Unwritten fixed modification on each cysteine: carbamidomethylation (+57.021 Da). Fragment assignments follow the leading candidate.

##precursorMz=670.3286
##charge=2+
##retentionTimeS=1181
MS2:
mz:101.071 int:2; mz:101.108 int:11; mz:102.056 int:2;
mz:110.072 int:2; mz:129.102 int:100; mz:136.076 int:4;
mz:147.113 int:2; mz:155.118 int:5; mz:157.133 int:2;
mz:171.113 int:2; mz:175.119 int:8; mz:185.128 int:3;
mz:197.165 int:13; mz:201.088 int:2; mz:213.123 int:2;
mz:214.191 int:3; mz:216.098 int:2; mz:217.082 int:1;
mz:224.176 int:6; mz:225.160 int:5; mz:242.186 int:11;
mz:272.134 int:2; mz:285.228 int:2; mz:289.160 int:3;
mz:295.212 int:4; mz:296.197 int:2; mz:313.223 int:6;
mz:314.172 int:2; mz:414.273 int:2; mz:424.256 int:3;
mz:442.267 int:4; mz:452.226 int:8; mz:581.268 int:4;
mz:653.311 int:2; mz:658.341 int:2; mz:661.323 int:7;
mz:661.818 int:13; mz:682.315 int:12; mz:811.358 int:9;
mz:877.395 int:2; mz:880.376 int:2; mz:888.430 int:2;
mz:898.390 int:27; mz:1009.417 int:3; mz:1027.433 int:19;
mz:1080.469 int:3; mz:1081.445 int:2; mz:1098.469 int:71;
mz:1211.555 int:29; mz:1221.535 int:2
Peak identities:
- 101.108: a1
- 102.056: Imm-E
- 136.076: Imm-Y
- 157.133: int(LA-CO)
- 175.119: y1
- 185.128: int(LA)
- 201.088: int(AE)
- 214.191: a2
- 217.082: int(ES)
- 224.176: b2-H2O
- 225.160: b2-NH3
- 242.186: b2
- 272.134: y2-NH3
- 285.228: a3
- 289.160: y2
- 295.212: b3-H2O
- 296.197: b3-NH3
- 313.223: b3
- 314.172: int(LAE)
- 414.273: a4
- 424.256: b4-H2O
- 442.267: b4
- 452.226: y3
- 581.268: y4
- 658.341: b6
- 661.323: parent-H2O(2+)
- 661.818: parent-NH3(2+)
- 682.315: y5
- 811.358: y6
- 880.376: y7-H2O
- 888.430: b8
- 898.390: y7
- 1009.417: y8-H2O
- 1027.433: y8
- 1080.469: y9-H2O
- 1081.445: y9-NH3
- 1098.469: y9
- 1211.555: y10
Sequence: KLAESETEYNR (prob. 99%)
Molecular formula: C56H90N16O22; Precursor error: +0.8 ppm; Matched intensity: 69%; From protein: Ankyrin repeat protein 1 (GL50803_0041212, A0A644EYT1); Protein positions: 551-561; Observed mass: 1338.643 Da

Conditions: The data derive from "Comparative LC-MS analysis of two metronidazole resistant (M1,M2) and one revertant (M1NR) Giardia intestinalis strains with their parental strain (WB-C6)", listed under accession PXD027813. Source organism: Giardia lamblia ATCC 50803. Recorded for this sample: material: trophozoite cells; medium: TYI-S-33; strain: WB-C6; genotype: parental, metronidazole sensitive. Protein cleavage by trypsin. Note that the data were acquired on Q Exactive Plus with HCD fragmentation.